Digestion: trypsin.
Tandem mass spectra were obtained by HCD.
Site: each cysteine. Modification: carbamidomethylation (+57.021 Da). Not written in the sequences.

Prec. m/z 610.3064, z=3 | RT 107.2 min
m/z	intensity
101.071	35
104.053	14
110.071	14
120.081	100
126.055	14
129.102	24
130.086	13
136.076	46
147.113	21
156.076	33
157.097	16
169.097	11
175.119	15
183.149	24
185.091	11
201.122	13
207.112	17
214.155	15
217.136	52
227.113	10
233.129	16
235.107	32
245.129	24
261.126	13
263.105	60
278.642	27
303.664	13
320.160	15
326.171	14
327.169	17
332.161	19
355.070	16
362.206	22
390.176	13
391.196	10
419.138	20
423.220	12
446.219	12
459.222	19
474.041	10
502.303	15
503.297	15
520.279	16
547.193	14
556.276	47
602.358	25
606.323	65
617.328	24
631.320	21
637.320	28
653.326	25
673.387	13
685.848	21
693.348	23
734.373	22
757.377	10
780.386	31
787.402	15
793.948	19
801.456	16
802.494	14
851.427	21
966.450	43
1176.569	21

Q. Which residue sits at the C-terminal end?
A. Lysine [K].

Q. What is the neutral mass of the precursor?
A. The expression (m/z − 1.00728) × 3 evaluates to 1827.897 Da.

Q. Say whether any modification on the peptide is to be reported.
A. No, nothing to report.

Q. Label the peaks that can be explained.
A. 147.113 [y1 +K]; 362.206 [y3 +SQ]; 606.323 [y5 +PF]; 303.664 [y5 2+]; 693.348 [y6 +S]; 780.386 [y7 +S]; 851.427 [y8 +A]; 966.450 [y9 +D]; 1176.569 [y11 +PI]; 637.320 [y12 2+ +P]; 685.848 [y13 2+ +P]; 734.373 [y14 2+ +P]; 263.105 [b2 +FD]; 459.222 [b4 +VP]; 556.276 [b5 +P]; 653.326 [b6 +P]; 129.102 [y1-H2O]; 130.086 [y1-NH3]; 235.107 [a2]; 157.097 [int. SP-CO]; 185.091 [int. SP]; 245.129 [int. PF]; 326.171 [int. PID]; 332.161 [int. SPF]; 423.220 [int. PPID]; 502.303 [int. PPPPI]; 617.328 [int. PPPPID]; 101.071 [imm(Q)]; 120.081 [imm(F)]

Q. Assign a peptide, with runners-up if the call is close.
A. {"FDVPPPPIDASSPFSQK": "99%"}

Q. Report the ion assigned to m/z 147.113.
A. At m/z 147.113 the ion is y1, which denotes the last residue (K), charge 1+.

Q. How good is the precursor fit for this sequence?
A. We calculate m/z 610.3087, so the error is -3.8 ppm.

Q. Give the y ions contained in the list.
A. y1, y3, y5, y6, y7, y8, y9, y11, y12, y13 and y14.